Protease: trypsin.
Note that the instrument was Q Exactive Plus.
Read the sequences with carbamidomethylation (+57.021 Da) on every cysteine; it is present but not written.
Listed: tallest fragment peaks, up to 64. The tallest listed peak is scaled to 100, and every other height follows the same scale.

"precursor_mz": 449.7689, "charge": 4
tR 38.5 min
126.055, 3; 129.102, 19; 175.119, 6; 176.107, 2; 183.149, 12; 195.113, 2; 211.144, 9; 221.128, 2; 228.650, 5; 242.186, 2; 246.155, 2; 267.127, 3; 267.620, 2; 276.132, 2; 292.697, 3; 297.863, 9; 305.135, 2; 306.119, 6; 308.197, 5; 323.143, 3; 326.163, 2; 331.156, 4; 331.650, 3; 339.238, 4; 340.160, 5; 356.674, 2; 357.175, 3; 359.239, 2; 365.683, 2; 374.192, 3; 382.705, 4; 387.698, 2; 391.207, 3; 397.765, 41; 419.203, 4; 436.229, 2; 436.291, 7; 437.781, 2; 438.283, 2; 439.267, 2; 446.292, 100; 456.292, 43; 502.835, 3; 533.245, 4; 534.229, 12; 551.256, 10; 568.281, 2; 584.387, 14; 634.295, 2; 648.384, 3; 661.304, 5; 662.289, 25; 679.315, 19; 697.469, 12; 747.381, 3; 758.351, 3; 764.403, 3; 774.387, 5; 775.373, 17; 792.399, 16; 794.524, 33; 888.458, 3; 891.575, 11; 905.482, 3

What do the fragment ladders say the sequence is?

Precursor (4+) at m/z 449.7689: neutral mass 1795.046 Da.

With water plus a proton (19.018) as the starting point, the y ladder from the C-terminus reads:
y1 175.119: +156.101 = R
y2 246.155: +71.036 = A
y3 359.239: +113.084 = L/I
y4 456.292: +97.053 = P
y5 584.387: +128.095 = K
y6 697.469: +113.082 = L/I
y7 794.524: +97.055 = P
y8 891.575: +97.051 = P
Whole peptide (MH+) minus the last y ion: 904.48 = an open gap

b ladder, starting at 1.007 for a proton, read from the N-terminus:
b(n) 323.143: +322.136 = an open gap
b(n) 436.229: +113.086 = L/I
b(n) 551.256: +115.027 = D
b(n) 679.315: +128.059 = Q
b(n) 792.399: +113.084 = L/I
b(n) 905.482: +113.083 = L/I

These steps get as far as <gap 322.136>LDQLLPPLKPLAR, leaving the gaps open. Each L may be isoleucine.

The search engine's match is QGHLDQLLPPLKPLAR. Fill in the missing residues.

QGH weighs 322.139, for the gap of 322.136.
Whole peptide: calculated 1795.047 Da, measured 1795.046.

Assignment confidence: near certain
Labelled peaks: 175.119 (y1), 246.155 (y2), 359.239 (y3), 456.292 (y4), 228.650 (y4(2+)), 584.387 (y5), 292.697 (y5(2+)), 697.469 (y6), 794.524 (y7), 397.765 (y7(2+)), 891.575 (y8), 446.292 (y8(2+)), 297.863 (y8(3+)), 502.835 (y9(2+)), 323.143 (b3), 436.229 (b4), 551.256 (b5), 276.132 (b5(2+)), 679.315 (b6), 340.160 (b6(2+)), 792.399 (b7), 905.482 (b8), 438.283 (y4-H2O), 439.267 (y4-NH3), 437.781 (y8-NH3(2+)), 305.135 (b3-H2O), 306.119 (b3-NH3), 419.203 (b4-NH3), 533.245 (b5-H2O), 534.229 (b5-NH3), 267.127 (b5-H2O(2+)), 267.620 (b5-NH3(2+)), 661.304 (b6-H2O), 662.289 (b6-NH3), 331.156 (b6-H2O(2+)), 331.650 (b6-NH3(2+)), 774.387 (b7-H2O), 775.373 (b7-NH3), 387.698 (b7-H2O(2+)), 888.458 (b8-NH3), 764.403 (a7), 183.149 (int LP-CO), 195.113 (int PP), 211.144 (int LP), 242.186 (int LK), 308.197 (int LPP), 339.238 (int PLK), 357.175 (int LDQ), 436.291 (int PPLK)